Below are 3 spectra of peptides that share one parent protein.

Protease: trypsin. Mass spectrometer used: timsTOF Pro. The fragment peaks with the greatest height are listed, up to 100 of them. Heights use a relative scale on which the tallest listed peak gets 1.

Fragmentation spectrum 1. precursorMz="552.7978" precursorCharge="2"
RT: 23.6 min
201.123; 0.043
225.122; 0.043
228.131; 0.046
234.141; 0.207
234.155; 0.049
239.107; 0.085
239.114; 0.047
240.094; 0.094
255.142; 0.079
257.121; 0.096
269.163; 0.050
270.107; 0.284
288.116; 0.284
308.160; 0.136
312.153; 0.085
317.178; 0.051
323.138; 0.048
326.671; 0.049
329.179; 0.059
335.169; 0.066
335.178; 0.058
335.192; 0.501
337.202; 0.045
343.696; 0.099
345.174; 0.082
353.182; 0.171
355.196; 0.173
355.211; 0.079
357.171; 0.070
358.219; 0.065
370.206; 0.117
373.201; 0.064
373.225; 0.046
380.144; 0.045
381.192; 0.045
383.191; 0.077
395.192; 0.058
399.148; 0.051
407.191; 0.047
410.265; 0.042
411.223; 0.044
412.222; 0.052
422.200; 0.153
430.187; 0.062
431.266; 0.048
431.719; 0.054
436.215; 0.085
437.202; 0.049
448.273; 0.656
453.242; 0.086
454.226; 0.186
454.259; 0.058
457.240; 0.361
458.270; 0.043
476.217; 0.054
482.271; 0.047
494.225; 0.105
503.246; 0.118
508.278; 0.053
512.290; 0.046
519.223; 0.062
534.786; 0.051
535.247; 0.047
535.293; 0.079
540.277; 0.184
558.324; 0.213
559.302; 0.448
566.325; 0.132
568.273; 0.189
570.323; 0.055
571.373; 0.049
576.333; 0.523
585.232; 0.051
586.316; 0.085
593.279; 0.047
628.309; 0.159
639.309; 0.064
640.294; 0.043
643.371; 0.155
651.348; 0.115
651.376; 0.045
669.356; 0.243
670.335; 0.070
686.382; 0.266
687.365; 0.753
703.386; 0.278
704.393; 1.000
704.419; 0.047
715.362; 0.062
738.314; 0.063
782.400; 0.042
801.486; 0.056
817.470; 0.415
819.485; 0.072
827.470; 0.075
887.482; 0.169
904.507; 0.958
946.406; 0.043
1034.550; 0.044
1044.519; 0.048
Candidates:
1. AESLQQITSK (prob. 0.99)
Peak assignments: 201.123 internal SL; 234.141 y(2); 257.121 internal QQ; 270.107 b(3)-18; 288.116 b(3); 317.178 y(3)-18; 329.179 internal SLQ; 335.192 y(3); 343.696 y(6)-18^2; 370.206 internal LQQ; 383.191 b(4)-18; 448.273 y(4); 457.240 internal SLQQ; 508.278 y(9)-18^2; 558.324 y(5)-18; 559.302 y(5)-17; 576.333 y(5); 639.309 b(6)-18; 640.294 b(6)-17; 686.382 y(6)-18; 687.365 y(6)-17; 704.393 y(6); 817.470 y(7); 887.482 y(8)-17; 904.507 y(8)

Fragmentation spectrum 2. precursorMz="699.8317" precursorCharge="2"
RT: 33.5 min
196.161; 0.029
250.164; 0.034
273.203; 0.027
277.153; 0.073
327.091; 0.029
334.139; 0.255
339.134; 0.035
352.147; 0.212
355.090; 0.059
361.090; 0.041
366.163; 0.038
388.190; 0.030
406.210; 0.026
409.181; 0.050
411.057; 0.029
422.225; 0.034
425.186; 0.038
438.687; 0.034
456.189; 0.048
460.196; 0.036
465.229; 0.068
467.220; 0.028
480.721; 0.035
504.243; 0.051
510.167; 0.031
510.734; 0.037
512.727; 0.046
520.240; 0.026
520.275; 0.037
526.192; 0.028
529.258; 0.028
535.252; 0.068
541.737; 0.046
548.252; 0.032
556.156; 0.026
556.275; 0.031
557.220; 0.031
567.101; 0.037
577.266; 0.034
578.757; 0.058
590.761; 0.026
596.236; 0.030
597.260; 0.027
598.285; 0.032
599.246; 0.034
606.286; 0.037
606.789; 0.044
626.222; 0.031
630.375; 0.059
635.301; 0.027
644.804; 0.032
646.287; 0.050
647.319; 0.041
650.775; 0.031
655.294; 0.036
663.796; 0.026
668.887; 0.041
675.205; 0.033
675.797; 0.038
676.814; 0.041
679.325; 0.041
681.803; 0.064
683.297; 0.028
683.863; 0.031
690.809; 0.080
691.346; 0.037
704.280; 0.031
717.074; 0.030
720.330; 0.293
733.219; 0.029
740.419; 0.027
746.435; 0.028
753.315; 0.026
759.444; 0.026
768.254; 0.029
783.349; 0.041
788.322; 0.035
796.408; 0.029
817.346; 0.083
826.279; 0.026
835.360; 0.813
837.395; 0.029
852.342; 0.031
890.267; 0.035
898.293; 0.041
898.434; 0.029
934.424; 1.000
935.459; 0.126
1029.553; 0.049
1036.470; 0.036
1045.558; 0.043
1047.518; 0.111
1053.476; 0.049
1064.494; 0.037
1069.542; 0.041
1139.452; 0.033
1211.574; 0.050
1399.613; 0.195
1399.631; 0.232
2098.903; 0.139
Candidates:
1. STYIVDGQEC(+57.02)VK (prob. 0.99)
Peak assignments: 277.153 internal YI; 334.139 b(3)-18; 352.147 b(3); 406.210 y(3); 409.181 y(7)-18^2; 465.229 b(4); 535.252 y(4); 646.287 y(5)-17; 679.325 b(6); 720.330 y(6); 817.346 y(7)-18; 835.360 y(7); 934.424 y(8); 1047.518 y(9)

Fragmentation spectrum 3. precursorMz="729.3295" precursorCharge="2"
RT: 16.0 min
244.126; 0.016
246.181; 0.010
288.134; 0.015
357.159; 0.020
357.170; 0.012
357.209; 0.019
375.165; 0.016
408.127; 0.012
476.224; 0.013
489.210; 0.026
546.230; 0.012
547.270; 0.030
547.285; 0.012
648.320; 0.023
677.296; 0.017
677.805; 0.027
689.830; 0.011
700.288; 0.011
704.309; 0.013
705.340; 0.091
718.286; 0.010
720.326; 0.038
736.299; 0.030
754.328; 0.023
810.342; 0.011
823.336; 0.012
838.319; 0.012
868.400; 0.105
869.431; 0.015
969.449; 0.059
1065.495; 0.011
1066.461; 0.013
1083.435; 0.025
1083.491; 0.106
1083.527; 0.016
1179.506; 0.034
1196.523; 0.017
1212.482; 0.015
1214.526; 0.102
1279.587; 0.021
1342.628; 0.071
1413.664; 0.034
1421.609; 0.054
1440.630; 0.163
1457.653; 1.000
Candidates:
1. DKMNTYGTGDEVK (prob. 0.99)
Peak assignments: 244.126 b(2); 246.181 y(2); 357.159 b(3)-18; 357.209 y(3)-18; 375.165 b(3); 476.224 y(9)-18^2; 489.210 b(4); 547.270 y(5); 648.320 y(6); 705.340 y(7); 720.326 prec-18^2; 736.299 b(6)-17; 810.342 b(7); 868.400 y(8); 969.449 y(9); 1066.461 y(10)-17; 1083.435 b(10); 1083.491 y(10); 1196.523 y(11)-18; 1212.482 b(11); 1214.526 y(11); 1342.628 y(12); 1457.653 prec

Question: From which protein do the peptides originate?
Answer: Complement C3 (LOC113049641, A0A6P6K6U1, Carassius auratus).